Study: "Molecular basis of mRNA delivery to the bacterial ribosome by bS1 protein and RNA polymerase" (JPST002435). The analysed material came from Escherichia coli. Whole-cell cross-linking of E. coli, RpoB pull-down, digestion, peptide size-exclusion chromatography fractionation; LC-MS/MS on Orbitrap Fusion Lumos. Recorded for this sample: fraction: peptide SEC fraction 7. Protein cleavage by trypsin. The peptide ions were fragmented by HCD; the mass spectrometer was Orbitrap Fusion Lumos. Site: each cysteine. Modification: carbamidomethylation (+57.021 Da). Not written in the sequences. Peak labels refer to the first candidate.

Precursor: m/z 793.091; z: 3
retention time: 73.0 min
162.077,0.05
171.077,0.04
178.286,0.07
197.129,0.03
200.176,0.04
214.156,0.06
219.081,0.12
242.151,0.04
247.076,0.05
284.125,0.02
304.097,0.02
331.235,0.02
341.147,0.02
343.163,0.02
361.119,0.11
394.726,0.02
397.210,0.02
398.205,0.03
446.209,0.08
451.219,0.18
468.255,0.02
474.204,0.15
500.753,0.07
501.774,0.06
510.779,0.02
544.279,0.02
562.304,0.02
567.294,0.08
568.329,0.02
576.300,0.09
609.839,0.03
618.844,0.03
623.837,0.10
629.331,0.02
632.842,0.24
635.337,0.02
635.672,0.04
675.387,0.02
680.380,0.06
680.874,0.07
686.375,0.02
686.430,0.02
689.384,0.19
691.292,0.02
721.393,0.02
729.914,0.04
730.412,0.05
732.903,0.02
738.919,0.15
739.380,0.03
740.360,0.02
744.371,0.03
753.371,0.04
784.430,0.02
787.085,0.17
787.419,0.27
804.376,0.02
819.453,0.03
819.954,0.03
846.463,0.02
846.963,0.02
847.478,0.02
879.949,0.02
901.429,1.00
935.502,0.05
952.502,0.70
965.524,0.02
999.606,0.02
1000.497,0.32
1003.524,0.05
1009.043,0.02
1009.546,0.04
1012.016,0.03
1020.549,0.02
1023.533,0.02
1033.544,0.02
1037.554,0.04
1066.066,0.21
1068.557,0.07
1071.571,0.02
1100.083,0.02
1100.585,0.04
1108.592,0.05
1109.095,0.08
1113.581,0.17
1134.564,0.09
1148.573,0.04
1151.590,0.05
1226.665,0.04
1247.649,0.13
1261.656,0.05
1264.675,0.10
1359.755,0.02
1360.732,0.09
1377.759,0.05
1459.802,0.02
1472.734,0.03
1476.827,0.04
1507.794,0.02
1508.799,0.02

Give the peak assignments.
901.429 y7; 1000.497 y8; 787.419 precursor-NH3+++; 632.842 b11++; 689.384 b12++; 451.219 y7++; 1113.581 y9; 787.085 precursor-H2O+++; 738.919 b13++; 1247.649 b11-NH3; 219.081 int DM-CO; 1264.675 b11; 623.837 b11-H2O++; 576.300 b10++; 1134.564 b10-NH3; 1360.732 b12-NH3; 567.294 b10-H2O++; 1109.095 b19++ iso1; 1068.557 y18++; 680.874 b12-NH3++; 500.753 y8++; 680.380 b12-H2O++; 501.774 b9-H2O++; 214.156 a2; 247.076 int DM; 1377.759 b12; 162.077 y1; 1151.590 b10; 1003.524 b9-NH3; 1108.592 b19++; 730.412 b13-H2O++ iso1; 242.151 b2; 729.914 b13-H2O++; 1476.827 b13; 1100.585 b19-NH3++ iso1; 1226.665 y10; 1472.734 y12; 1012.016 y17++; 197.129 int VP; 1459.802 b13-NH3; 740.360 int PLRDEE; 804.376 y6; 1359.755 b12-H2O; 1100.083 b19-NH3++; 510.779 b9++; 691.292 y5; 394.726 b7-H2O++; 1020.549 b9

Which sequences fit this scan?
QLINTVHVDMLIVPLRDEEE[+14.0157]
Estimated confidence: 85%

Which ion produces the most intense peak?
m/z 901.429 is due to y7, that is, the last 7 residues (PLRDEEE), charge 1+.

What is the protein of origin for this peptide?
Universal stress protein A (uspA, P0AED2), residues 125 to 144.

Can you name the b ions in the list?
b2, b9, b10, b11, b12, b13 and b19.

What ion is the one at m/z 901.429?
The signal at m/z 901.429 corresponds to y7, namely the last 7 residues (PLRDEEE), charge 1+.